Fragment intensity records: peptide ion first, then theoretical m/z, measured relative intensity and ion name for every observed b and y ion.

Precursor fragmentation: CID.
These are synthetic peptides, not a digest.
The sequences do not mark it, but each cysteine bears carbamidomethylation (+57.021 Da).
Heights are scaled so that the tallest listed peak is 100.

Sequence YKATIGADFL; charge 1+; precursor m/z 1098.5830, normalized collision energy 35
363.203 / 2% <b3>
394.197 / 1% <y3>
464.250 / 1% <b4>
522.256 / 3% <y5>
577.334 / 29% <b5>
634.356 / 8% <b6>
635.340 / 12% <y6>
705.393 / 26% <b7>
736.388 / 10% <y7>
807.425 / 11% <y8>
820.420 / 84% <b8>
935.520 / 3% <y9>
967.488 / 100% <b9>

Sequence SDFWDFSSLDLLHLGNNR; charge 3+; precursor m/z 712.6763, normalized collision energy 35
350.135 / 8% <b3>
460.226 / 2% <y4>
468.772 / 2% <y8^2>
526.286 / 6% <y9^2>
536.214 / 8% <b4>
573.310 / 2% <y5>
582.828 / 3% <y10^2>
626.344 / 12% <y11^2>
651.241 / 8% <b5>
669.860 / 36% <y12^2>
743.394 / 36% <y13^2>
798.309 / 5% <b6>
800.908 / 100% <y14^2>
867.412 / 2% <b15^2>
885.341 / 4% <b7>
893.947 / 80% <y15^2>
967.481 / 37% <y16^2>
1085.457 / 3% <b9>

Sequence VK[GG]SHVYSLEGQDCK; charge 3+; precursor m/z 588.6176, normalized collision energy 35
215.126 / 1% <b3^2>
275.618 / 1% <y4^2>
283.656 / 5% <b4^2>
304.129 / 2% <y5^2>
307.143 / 33% <y2>
333.190 / 21% <b5^2>
342.214 / 5% <b2>
368.650 / 2% <y6^2>
414.722 / 35% <b6^2>
422.170 / 11% <y3>
425.192 / 7% <y7^2>
429.246 / 2% <b3>
458.238 / 27% <b7^2>
468.708 / 3% <y8^2>
514.780 / 59% <b8^2>
550.229 / 44% <y4>
566.305 / 39% <b4>
579.301 / 49% <b9^2>
599.774 / 3% <y10^2>
607.250 / 100% <y5>
607.812 / 32% <b10^2>
665.373 / 36% <b5>
668.304 / 1% <y11^2>
671.841 / 14% <b11^2>
711.820 / 20% <y12^2>
729.355 / 42% <b12^2>
736.293 / 77% <y6>
809.370 / 4% <b13^2>
828.436 / 10% <b6>
832.888 / 12% <y13^2>
849.377 / 22% <y7>
915.468 / 10% <b7>
936.409 / 40% <y8>
1028.552 / 8% <b8>
1099.472 / 16% <y9>
1157.595 / 3% <b9>
1198.541 / 2% <y10>

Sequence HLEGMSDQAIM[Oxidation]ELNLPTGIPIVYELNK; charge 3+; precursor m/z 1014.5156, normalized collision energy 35
374.240 / 2% <y3>
380.193 / 1% <b3>
488.279 / 1% <y8^2>
503.282 / 2% <y4>
568.255 / 2% <b5>
573.332 / 1% <y10^2>
615.268 / 3% <b11^2>
623.856 / 1% <y11^2>
666.346 / 8% <y5>
672.382 / 12% <y12^2>
679.789 / 2% <b12^2>
728.924 / 4% <y13^2>
736.331 / 5% <b13^2>
765.414 / 7% <y6>
770.314 / 4% <b7>
793.353 / 10% <b14^2>
842.488 / 3% <y15^2>
849.895 / 100% <b15^2>
878.498 / 4% <y7>
898.372 / 5% <b8>
907.009 / 3% <y16^2>
948.945 / 5% <b17^2>
969.409 / 5% <b9>
975.551 / 60% <y8>
977.456 / 10% <b18^2>
980.527 / 6% <y17^2>
1033.998 / 18% <b19^2>
1072.587 / 2% <y19^2>
1082.494 / 9% <b10>
1088.635 / 6% <y9>
1136.616 / 1% <y20^2>
1139.066 / 7% <b21^2>
1145.656 / 7% <y10>
1188.601 / 9% <b22^2>
1194.130 / 1% <y21^2>
1229.529 / 6% <b11>
1237.646 / 2% <y22^2>
1246.704 / 4% <y11>
1270.132 / 6% <b23^2>
1303.166 / 1% <y23^2>
1334.653 / 3% <b24^2>
1343.757 / 62% <y12>
1358.572 / 3% <b12>
1391.196 / 1% <b25^2>
1396.198 / 1% <y25^2>
1448.217 / 2% <b26^2>
1456.841 / 5% <y13>
1471.656 / 3% <b13>
1570.884 / 3% <y14>
1585.698 / 4% <b14>
1698.783 / 13% <b15>